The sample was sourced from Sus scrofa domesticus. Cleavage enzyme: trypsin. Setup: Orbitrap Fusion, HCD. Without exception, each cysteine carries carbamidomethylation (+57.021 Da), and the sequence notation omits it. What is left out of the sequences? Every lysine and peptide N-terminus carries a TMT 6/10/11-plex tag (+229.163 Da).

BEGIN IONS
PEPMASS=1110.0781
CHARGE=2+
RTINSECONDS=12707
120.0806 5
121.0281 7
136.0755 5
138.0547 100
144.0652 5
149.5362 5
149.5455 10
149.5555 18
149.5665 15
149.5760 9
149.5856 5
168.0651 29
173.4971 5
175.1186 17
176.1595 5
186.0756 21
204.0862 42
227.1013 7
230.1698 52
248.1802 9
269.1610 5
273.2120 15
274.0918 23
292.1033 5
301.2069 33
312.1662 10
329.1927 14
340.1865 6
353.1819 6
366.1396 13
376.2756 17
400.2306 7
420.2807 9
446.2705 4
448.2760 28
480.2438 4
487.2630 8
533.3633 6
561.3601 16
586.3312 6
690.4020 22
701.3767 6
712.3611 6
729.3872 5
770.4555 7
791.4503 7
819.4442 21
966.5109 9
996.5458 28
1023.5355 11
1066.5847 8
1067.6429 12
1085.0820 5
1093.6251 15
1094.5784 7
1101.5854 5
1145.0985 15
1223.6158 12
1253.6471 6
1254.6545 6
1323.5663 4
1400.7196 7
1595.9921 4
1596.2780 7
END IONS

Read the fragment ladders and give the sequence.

The precursor ion (m/z 1110.0781, charge 2+) has a neutral mass of 2218.142 Da.

The y series goes from the C-terminus, and its starting value is water plus a proton (19.018):
y1 175.1186: +156.1008 = R
y3 329.1927: +154.0741 = possibly G + P
y4 400.2306: +71.0379 = A
y5 487.2630: +87.0324 = S
y6 586.3312: +99.0682 = V
y8 770.4555: +184.1243 = possibly A + L/I
y10 996.5458: +226.0903 = possibly E + P
y? 1253.6471: +257.1013 = possibly A + W, or C(+57.02) + P, or E + Q
y? 1400.7196: +147.0725 = F
Step from the last y ion to MH+: 818.43 = residues left unassigned

b ions, from the N-terminus, starting at a proton (1.007):
b1 301.2069: +300.1996 = A with the terminal +229.16
b2 448.2760: +147.0691 = F
b3 561.3601: +113.0841 = L/I
b4 690.4020: +129.0419 = E
b5 819.4442: +129.0422 = E
b6 966.5109: +147.0667 = F
b7 1023.5355: +57.0246 = G
b8 1094.5784: +71.0429 = A
b9 1223.6158: +129.0374 = E

That gives AFLEEFGAE{226.0903}{184.1243}VSA{154.0741}R; these steps do not settle the rest. I and L are not distinguished.

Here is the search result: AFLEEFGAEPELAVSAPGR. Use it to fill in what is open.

- PE: calculated 226.095, observed 226.0903
- LA: calculated 184.121, observed 184.1243
- PG: calculated 154.074, observed 154.0741
Total: 2218.147 Da calculated, 2218.142 Da from the precursor.

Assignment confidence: confident
Assignments:
y1 175.1186
y3 329.1927
y4 400.2306
y5 487.2630
y6 586.3312
y8 770.4555
y10 996.5458
y13 1253.6471
y14 1400.7196
b1 301.2069
b2 448.2760
b3 561.3601
b4 690.4020
b5 819.4442
b6 966.5109
b7 1023.5355
b8 1094.5784
b9 1223.6158
y3-NH3 312.1662
a1 273.2120
a2 420.2807
a3 533.3633
a5 791.4503
a8 1066.5847
int(PEL) 340.1865
imm. F 120.0806
cleaved tag 230.1698
y13 isotope 1254.6545